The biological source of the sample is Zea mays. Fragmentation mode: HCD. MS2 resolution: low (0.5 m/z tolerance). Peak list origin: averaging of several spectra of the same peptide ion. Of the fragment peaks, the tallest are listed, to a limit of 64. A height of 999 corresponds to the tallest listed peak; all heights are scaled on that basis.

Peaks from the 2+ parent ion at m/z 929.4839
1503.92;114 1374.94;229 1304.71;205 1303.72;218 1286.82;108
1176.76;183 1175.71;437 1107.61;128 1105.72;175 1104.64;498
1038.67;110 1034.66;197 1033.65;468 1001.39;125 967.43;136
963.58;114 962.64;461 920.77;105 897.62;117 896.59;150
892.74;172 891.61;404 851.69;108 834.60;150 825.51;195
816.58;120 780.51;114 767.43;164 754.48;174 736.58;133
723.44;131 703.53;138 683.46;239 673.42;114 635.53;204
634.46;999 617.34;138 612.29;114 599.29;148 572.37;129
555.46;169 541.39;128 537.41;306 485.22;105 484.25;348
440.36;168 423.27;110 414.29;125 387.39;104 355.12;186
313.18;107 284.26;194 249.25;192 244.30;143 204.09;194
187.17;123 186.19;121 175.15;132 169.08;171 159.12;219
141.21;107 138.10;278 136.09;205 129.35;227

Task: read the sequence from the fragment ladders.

With a charge of 2+, the precursor at m/z 929.4839 amounts to 1856.953 Da as a neutral molecule.

y series, C-terminal end first, starting from the mass of water plus a proton (19.018):
y1 175.15: +156.13 = R
y ion 440.36: +265.21 = a gap that fits H + K/Q (order open)
y ion 537.41: +97.05 = P
y ion 634.46: +97.05 = P
y ion 834.60: +200.14 = a gap that fits A + E, or C + P, or L/I + S, or T + V (order open)
y ion 891.61: +57.01 = G
y ion 962.64: +71.03 = A
y ion 1033.65: +71.01 = A
y ion 1104.64: +70.99 = A
y ion 1175.71: +71.07 = A
y ion 1374.94: +199.23 = a gap that fits A + K/Q (order open)
y ion 1503.92: +128.98 = E
From the final y ion to the whole peptide (MH+): 354.04 = an open gap

b ladder (N-terminus first), start = proton (1.007):
b2 169.08: +168.07 = a gap that fits A + P (order open)
b3 355.12: +186.04 = W
b4 484.25: +129.13 = E
b5 555.46: +71.21 = A
b6 683.46: +128.00 = K/Q
b7 754.48: +71.02 = A
b8 825.51: +71.03 = A
b9 896.59: +71.08 = A
b10 967.43: +70.84 = A

Reading, N- to C-terminus: (168.07 Da)WEA(K/Q)AAAAG(200.14 Da)PP(265.21 Da)R (unresolved stretches are given as masses).

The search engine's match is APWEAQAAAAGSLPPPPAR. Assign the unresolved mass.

168.07 = AP (calculated 168.090)
200.14 = SL (calculated 200.116)
265.21 = PPA (calculated 265.143)
The whole peptide comes to 1856.953 Da, against 1856.953 measured.

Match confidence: 99%
Assigned peaks: 175.15 is y1; 440.36 is y4; 537.41 is y5; 634.46 is y6; 834.60 is y8; 891.61 is y9; 962.64 is y10; 1033.65 is y11; 1104.64 is y12; 1175.71 is y13; 1374.94 is y15; 1503.92 is y16; 169.08 is b2; 355.12 is b3; 484.25 is b4; 555.46 is b5; 683.46 is b6; 754.48 is b7; 825.51 is b8; 896.59 is b9; 967.43 is b10; 423.27 is y4-NH3; 617.34 is y6-NH3; 816.58 is y8-H2O; 141.21 is a2; 1303.72 is y14 or b14-H2O; 920.77 is parent-H2O 2+; 159.12 is imm(W); 485.22 is b4 13C; 635.53 is y6 13C; 892.74 is y9 13C; 963.58 is y10 13C; 1034.66 is y11 13C; 1105.72 is y12 13C; 1176.76 is y13 13C